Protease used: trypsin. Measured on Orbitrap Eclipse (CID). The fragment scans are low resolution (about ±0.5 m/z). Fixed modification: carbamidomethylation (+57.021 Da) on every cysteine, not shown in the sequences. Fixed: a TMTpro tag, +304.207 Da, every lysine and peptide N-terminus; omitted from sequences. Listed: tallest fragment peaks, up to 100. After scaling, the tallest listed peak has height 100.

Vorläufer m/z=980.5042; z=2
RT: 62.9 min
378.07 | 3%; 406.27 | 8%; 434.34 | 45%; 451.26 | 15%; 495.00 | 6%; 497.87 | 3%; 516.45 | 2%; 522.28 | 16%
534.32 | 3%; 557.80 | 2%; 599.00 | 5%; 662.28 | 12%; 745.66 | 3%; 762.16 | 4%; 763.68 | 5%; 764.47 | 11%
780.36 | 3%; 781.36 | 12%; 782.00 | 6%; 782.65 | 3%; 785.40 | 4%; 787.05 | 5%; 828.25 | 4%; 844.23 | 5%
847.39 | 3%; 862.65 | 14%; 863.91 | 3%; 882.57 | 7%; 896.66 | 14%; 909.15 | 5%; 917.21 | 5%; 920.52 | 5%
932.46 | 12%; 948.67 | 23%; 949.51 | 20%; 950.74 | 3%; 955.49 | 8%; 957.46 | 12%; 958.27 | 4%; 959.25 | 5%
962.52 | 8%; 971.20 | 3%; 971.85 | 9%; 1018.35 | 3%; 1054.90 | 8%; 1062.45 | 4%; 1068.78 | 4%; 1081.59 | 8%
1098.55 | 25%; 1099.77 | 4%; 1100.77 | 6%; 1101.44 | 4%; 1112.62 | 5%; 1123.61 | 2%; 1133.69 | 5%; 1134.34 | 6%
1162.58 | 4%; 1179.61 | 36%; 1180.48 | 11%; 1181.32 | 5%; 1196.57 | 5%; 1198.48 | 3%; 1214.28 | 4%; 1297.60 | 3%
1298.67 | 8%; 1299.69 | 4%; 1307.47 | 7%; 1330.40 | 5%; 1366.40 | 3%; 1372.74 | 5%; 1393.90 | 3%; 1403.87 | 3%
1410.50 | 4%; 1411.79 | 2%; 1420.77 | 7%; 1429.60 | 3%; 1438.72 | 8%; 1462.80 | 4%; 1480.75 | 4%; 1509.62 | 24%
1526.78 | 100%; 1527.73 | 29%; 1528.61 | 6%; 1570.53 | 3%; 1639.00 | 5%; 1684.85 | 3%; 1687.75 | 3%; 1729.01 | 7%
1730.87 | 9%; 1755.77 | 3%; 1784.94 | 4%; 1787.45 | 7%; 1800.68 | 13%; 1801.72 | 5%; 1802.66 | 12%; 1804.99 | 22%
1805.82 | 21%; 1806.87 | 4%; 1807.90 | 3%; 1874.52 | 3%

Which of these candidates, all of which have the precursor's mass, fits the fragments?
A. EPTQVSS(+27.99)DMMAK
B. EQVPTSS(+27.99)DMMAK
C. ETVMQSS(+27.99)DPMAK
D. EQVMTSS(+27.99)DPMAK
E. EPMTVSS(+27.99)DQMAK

E: EPMTVSS(+27.99)DQMAK.

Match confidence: 0.85
Fragment annotation:
406.27: a1
434.34: b1
451.26: y1
522.28: y2
662.28: b3
781.36: y4
862.65: b5
896.66: y5
971.85: prec-18(2+)
1081.59: y7-17
1098.55: y7
1179.61: b8
1180.48: b8 13C
1298.67: y9
1299.69: y9 13C
1411.79: y10-18
1420.77: b10-18
1429.60: y10
1438.72: b10
1509.62: b11
1526.78: y11
1527.73: y11 13C